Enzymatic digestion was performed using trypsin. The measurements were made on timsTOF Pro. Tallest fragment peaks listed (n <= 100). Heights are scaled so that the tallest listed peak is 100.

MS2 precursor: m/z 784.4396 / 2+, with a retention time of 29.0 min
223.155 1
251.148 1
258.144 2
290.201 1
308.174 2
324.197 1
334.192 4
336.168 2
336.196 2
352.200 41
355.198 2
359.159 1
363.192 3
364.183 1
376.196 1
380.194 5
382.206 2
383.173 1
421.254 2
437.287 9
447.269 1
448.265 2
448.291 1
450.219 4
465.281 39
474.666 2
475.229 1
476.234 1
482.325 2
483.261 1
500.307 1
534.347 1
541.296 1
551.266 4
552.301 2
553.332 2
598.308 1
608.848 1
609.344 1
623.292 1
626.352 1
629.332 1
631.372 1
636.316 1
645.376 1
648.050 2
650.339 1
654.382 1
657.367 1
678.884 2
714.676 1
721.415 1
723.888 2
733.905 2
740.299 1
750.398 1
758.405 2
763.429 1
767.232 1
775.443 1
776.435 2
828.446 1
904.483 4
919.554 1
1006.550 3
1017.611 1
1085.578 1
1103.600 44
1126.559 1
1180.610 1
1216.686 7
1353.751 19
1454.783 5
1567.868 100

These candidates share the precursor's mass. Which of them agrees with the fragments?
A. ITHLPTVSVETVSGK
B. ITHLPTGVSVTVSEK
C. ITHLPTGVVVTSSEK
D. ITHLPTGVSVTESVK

Candidate C, ITHLPTGVVVTSSEK.

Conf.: 0.99
Peak identities: 363.192 = y3, 450.219 = y4, 551.266 = y5, 650.339 = y6, 1006.550 = y10, 1103.600 = y11, 552.301 = y11^2, 1216.686 = y12, 608.848 = y12^2, 1353.751 = y13, 1454.783 = y14, 352.200 = b3, 465.281 = b4, 1017.611 = b10, 258.144 = y2-H2O, 1085.578 = y11-H2O, 334.192 = b3-H2O, 447.269 = b4-H2O, 645.376 = b6-H2O, 500.307 = b10-H2O^2, 324.197 = a3, 437.287 = a4, 775.443 = precursor-H2O^2, 1567.868 = precursor, 355.198 = int(PTGV), 609.344 = y12^2 isotope